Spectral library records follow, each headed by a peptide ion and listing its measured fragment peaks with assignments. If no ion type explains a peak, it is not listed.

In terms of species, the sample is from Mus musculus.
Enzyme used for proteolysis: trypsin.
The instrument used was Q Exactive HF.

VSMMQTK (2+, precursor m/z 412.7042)
(60.045 39) "immonium S"
(72.081 1000) "immonium V"
(74.061 80) "immonium T"
(84.045 95) "immonium Q-NH3"
(84.081 161) "immonium K-NH3"
(101.071 76) "immonium Q"
(104.053 100) "immonium M"
(129.102 249) "y1-H2O"
(130.086 43) "y1-NH3"
(147.113 78) "y1"
(159.113 166) "a2"
(187.107 79) "b2"
(248.160 56) "y2"
(358.209 34) "y3-H2O"
(359.192 48) "y3-NH3"
(507.260 91) "y4"
(638.300 105) "y5"
(725.330 155) "y6"
ID confidence: 99%

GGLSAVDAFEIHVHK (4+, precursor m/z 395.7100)
(110.072 256) "immonium H"
(120.081 1000) "immonium F"
(129.102 371) "y1-H2O"
(130.086 151) "y1-NH3"
(147.113 197) "y1"
(228.134 35) "b3"
(266.161 153) "y2-H2O"
(284.172 226) "y2"
(297.155 99) "b4-H2O"
(334.139 37) "internal DAF"
(350.218 41) "internal IHV"
(358.208 102) "a5"
(362.182 48) "internal EIH-H2O"
(368.193 107) "b5-H2O"
(380.194 49) "internal EIH"
(383.240 100) "y3"
(386.203 122) "b5"
(455.251 98) "y7++"
(479.261 35) "internal EIHV"
(520.299 198) "y4"
(527.263 87) "internal FEIH"
(548.279 37) "y9++"
(633.384 133) "y5"
(762.428 126) "y6"
(909.494 88) "y7"
ID confidence: 99%

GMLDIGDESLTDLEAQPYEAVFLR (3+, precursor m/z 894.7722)
(189.069 70) "b2"
(200.103 35) "internal AQ"
(201.123 148) "internal SL"
(215.139 38) "internal LT"
(229.118 130) "internal LD"
(233.128 66) "internal PY-CO"
(243.132 51) "internal LE"
(261.125 25) "internal PY"
(302.151 29) "b3"
(329.146 24) "internal EAQ"
(330.166 28) "internal ESL"
(358.162 26) "internal DLE"
(390.166 35) "internal PYE"
(417.180 125) "b4"
(435.271 93) "y3"
(497.770 55) "y8++"
(530.265 33) "b5"
(534.340 63) "y4"
(605.378 152) "y5"
(734.418 115) "y6"
(897.491 126) "y7"
(994.535 1000) "y8"
(1105.579 32) "y9-NH3"
(1114.502 235) "b11-H2O"
(1122.590 111) "y9"
(1193.638 130) "y10"
(1247.547 86) "b12"
(1322.671 36) "y11"
ID confidence: 99%

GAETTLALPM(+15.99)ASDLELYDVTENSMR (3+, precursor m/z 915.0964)
(215.139 123) "internal TL"
(243.135 86) "internal LE"
(258.108 120) "b3"
(279.097 72) "internal YD"
(286.175 98) "internal TLA"
(306.159 111) "y2"
(341.146 73) "b4-H2O"
(359.157 75) "b4"
(393.191 127) "y3"
(490.210 78) "y4-NH3"
(507.233 321) "y4"
(518.192 94) "internal PM(+15.99)ASD"
(555.274 203) "b6-H2O"
(573.287 94) "b6"
(626.314 379) "b7-H2O"
(636.275 323) "y5"
(644.321 261) "b7"
(720.299 71) "y6-NH3"
(737.324 877) "y6"
(739.401 269) "b8-H2O"
(757.411 202) "b8"
(836.393 624) "y7"
(951.420 1000) "y8"
(993.944 91) "y17++"
(1114.484 938) "y9"
(1227.569 503) "y10"
(1356.610 354) "y11"
(1469.688 126) "y12"
(1671.755 147) "y14"
(1742.794 126) "y15"
ID confidence: 99%

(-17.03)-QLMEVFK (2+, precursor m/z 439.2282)
(72.081 422) "immonium V"
(84.045 58) "a1"
(84.081 258) "immonium K-NH3"
(86.097 735) "immonium L/I"
(101.071 43) "immonium Q"
(102.055 57) "immonium E"
(104.053 1000) "immonium M"
(120.081 427) "immonium F"
(129.102 371) "y1-H2O"
(130.086 250) "y1-NH3"
(147.113 573) "y1"
(197.128 437) "a2"
(201.124 105) "internal EV-CO"
(225.123 65) "b2"
(229.119 40) "internal EV"
(261.090 360) "internal ME"
(276.170 107) "y2-H2O"
(294.181 623) "y2"
(356.165 192) "b3"
(360.158 36) "internal MEV"
(393.250 229) "y3"
(504.280 149) "y4-H2O"
(522.293 325) "y4"
(653.335 213) "y5"
ID confidence: 99%